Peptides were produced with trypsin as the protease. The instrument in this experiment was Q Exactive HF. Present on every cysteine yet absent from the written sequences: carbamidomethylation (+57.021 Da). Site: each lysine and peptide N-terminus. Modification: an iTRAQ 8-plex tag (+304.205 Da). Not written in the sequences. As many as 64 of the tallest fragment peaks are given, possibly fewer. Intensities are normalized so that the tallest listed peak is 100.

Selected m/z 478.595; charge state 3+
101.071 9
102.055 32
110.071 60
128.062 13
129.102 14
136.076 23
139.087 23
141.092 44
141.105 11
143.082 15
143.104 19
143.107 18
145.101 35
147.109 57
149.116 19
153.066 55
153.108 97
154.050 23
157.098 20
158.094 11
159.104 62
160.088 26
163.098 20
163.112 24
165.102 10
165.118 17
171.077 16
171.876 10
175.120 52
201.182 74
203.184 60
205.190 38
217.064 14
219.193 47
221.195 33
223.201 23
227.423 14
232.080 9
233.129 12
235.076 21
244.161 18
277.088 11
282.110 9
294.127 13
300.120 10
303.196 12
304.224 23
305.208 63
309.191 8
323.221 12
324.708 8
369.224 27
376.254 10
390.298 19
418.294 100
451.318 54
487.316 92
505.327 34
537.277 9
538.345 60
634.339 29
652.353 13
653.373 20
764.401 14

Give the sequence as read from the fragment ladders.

A precursor at m/z 478.595 with charge 3+ means a neutral mass of 1432.763 Da.

y series, read from the C-terminus, starting from water plus a proton (19.018):
y1 451.318: +432.300 = K(+304.21)
y2 538.345: +87.027 = S
y3 653.373: +115.028 = D
Subtract the last y ion from the whole peptide (MH+): 780.40 = an unresolved gap

Beginning at a proton (1.007), read the b ions from the N-terminus:
b1 418.294: +417.287 = L/I with the terminal +304.21
b2 505.327: +87.033 = S
b3 652.353: +147.026 = M(+15.99)

b 652.353 plus y 653.373 differs from the neutral mass plus two protons by 129.05 = E

Sequence matched: LSM(ox)EDSK (theoretical mass 1432.769 Da). The steps do not tell L from I, so the letters chosen there are not shown by the ladders.

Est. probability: 99%
Interpreted peaks:
* 451.318 = y1 +K
* 538.345 = y2 +S
* 653.373 = y3 +D
* 418.294 = b1 +L
* 505.327 = b2 +S
* 652.353 = b3 +M(ox)
* 764.401 = y4-18
* 487.316 = b2-18
* 634.339 = b3-18
* 390.298 = a1
* 102.055 = immonium E
* 305.208 = whole tag